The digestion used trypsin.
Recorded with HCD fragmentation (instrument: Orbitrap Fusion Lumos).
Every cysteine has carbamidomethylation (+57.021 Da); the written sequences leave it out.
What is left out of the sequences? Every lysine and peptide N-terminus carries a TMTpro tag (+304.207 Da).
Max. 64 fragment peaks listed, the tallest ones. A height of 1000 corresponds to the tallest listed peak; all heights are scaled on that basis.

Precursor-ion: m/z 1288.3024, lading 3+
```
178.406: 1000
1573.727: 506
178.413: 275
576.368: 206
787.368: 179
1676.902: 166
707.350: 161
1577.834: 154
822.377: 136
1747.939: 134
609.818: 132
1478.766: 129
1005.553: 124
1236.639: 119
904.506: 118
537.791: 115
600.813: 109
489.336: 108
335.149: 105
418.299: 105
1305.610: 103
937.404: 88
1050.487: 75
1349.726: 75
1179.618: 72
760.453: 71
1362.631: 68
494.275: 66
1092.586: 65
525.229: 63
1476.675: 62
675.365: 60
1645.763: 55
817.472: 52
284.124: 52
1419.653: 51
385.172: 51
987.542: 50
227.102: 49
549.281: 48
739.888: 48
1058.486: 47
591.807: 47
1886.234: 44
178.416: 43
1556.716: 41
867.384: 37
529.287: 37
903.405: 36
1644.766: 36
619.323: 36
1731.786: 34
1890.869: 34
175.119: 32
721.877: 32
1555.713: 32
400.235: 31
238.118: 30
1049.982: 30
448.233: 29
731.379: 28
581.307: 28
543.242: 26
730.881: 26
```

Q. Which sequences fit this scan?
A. LASPSGSTSSGLEVVAPEGTSAPGGGPGTLDDSATICR (confident, 99%)

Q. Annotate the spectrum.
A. y1+ 175.119, y2+ 335.149, y3+ 448.233, y4+ 549.281, y6+ 707.350, y7+ 822.377, y8+ 937.404, y9+ 1050.487, y12+ 1305.610, y13+ 1362.631, y14+ 1419.653, y15+ 1476.675, y16+ 1573.727, y16++ 787.368, y17+ 1644.766, y18+ 1731.786, y22++ 1058.486, b1+ 418.299, b2+ 489.336, b3+ 576.368, b5+ 760.453, b6+ 817.472, b7+ 904.506, b8+ 1005.553, b9+ 1092.586, b10+ 1179.618, b11+ 1236.639, b12+ 1349.726, b13+ 1478.766, b14+ 1577.834, b15+ 1676.902, b16+ 1747.939, y16-H2O+ 1555.713, b8-H2O+ 987.542, PE internal 227.102, PEG internal 284.124, PEGT internal 385.172, PEGTSA internal 543.242, y16-H2O+ isotope 1556.716, y17+ isotope 1645.763